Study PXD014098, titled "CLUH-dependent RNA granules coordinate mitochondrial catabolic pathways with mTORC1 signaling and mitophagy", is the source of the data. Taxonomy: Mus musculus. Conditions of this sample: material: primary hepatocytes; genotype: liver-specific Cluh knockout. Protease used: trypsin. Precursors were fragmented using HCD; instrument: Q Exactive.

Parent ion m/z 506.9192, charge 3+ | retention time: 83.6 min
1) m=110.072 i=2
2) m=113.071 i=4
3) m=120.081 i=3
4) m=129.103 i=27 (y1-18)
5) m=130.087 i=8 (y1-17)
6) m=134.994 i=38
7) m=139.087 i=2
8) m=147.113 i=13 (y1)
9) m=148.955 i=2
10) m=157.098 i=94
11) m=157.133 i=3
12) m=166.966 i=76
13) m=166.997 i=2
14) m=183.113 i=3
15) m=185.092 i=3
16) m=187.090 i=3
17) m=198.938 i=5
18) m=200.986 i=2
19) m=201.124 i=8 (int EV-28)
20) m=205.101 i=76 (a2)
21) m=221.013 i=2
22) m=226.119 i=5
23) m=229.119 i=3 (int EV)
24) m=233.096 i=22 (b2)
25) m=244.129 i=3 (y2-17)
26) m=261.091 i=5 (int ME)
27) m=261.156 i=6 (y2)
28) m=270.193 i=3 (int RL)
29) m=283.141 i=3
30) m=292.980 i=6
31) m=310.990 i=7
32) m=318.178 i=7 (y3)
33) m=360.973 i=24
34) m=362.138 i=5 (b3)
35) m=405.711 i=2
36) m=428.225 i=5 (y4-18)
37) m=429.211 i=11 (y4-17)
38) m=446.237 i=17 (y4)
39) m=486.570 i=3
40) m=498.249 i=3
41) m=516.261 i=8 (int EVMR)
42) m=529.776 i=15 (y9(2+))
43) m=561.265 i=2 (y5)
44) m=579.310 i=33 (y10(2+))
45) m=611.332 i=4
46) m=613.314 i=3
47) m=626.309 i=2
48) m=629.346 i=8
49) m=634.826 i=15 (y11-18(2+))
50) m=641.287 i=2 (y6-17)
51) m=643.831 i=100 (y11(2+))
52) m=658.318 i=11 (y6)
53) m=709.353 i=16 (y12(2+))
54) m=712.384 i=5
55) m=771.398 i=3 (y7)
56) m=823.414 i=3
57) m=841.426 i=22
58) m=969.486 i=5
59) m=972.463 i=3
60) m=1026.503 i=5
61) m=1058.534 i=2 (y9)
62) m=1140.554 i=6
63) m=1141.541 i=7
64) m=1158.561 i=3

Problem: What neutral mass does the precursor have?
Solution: 1517.736 Da, where the mass equals 3 times (m/z − 1.00728).

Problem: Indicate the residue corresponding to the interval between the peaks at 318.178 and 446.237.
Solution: The residue mass of glutamine (Q) is 128.059, which matches the gap of 128.059.

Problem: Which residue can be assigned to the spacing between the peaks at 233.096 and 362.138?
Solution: The gap comes to 129.042. The residue that fits is glutamate (E), residue mass 129.043.

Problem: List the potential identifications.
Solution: TMEVMRLPDQGNK
Confidence: 0.99
Competing matches: none